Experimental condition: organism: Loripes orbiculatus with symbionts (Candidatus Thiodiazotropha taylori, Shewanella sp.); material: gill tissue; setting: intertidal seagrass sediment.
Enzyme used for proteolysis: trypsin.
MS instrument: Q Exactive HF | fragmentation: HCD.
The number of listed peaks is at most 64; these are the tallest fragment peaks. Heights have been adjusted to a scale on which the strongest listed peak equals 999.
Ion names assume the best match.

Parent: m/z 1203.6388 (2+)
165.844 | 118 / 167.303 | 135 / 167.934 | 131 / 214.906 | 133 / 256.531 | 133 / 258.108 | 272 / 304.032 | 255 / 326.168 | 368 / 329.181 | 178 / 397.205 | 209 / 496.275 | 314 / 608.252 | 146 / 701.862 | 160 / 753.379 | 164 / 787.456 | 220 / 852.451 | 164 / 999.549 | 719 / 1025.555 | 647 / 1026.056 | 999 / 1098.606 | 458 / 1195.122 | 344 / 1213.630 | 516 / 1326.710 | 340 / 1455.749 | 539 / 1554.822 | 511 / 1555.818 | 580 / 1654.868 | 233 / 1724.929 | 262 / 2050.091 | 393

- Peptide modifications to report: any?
  No, nothing to report.

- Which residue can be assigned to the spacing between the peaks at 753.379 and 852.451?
  The two peaks differ by 99.072; this matches valine (V), residue mass 99.068.

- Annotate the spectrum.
  787.456 y6; 999.549 y8; 1098.606 y9; 1213.630 y10; 1326.710 y11; 1455.749 y12; 1554.822 y13; 1724.929 y15; 2050.091 y18; 1025.555 y18++; 258.108 b3; 753.379 b8; 852.451 b9; 1195.122 p-NH3++; 326.168 int(PID); 397.205 int(PIDA); 496.275 int(PIDAV); 1026.056 y18++ isotope; 1555.818 y13 isotope

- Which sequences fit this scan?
  EAGVPIDAVVEIDVPDEEIIKR - 99%